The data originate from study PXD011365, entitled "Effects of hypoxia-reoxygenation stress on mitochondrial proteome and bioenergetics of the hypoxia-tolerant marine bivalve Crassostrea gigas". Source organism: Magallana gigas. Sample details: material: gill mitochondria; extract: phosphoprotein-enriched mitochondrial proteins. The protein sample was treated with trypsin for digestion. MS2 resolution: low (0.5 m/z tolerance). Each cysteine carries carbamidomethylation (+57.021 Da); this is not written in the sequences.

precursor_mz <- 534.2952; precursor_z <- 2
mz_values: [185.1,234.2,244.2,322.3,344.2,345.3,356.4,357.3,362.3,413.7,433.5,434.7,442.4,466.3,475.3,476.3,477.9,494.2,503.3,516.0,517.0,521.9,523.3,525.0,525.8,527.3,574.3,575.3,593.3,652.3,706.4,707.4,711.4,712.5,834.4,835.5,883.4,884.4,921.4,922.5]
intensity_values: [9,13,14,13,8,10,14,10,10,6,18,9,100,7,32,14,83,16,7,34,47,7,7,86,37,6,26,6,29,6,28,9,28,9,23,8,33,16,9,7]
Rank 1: LAGDHVIQSK (confident, 99%)
Chemical formula: C46H78N14O15
Theoretical neutral mass: 1066.5771 Da
Intensity explained: 73%
Bonds covered: 9 of 9
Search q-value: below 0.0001
Peak identities:
y2: 234.2
y3: 362.3
y4: 475.3
y5: 574.3
y6: 711.4
y6++: 356.4
y7++: 413.7
y8: 883.4
y8++: 442.4
y9++: 477.9
b2: 185.1
b5: 494.2
b6: 593.3
b7: 706.4
b8: 834.4
b9: 921.4
y3-H2O: 344.2
y8-H2O++: 433.5
a5: 466.3
parent-H2O++: 525.0
b7 iso1: 707.4
y6 iso1: 712.5
b8 iso1: 835.5
y8 iso1: 884.4